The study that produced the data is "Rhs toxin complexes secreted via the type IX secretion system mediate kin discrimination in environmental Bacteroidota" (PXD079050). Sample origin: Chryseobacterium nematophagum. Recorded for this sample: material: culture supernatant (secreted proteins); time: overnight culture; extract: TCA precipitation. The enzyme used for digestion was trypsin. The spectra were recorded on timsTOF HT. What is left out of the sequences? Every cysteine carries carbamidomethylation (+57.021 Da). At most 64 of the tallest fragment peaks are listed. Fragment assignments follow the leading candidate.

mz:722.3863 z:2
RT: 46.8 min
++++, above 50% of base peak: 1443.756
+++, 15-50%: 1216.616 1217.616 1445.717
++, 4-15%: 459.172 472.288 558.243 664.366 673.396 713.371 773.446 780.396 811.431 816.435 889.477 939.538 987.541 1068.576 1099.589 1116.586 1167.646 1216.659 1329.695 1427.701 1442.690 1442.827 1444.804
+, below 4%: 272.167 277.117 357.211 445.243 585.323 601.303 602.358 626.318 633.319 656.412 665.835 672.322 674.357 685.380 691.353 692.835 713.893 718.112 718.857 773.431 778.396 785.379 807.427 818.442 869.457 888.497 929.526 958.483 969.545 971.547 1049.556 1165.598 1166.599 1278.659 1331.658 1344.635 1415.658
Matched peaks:
- y6, 664.366
- y7, 811.431
- y8, 939.538
- y9, 1068.576
- y10, 1167.646
- b2, 277.117
- b5, 633.319
- b6, 780.396
- y11-H2O, 1278.659
- prec-H2O++, 713.371
- prec, 1443.756
First choice: FEVEKFPTATFK (prob. 70%); else anything else (prob. 30%)
Observed mass: 1442.758 Da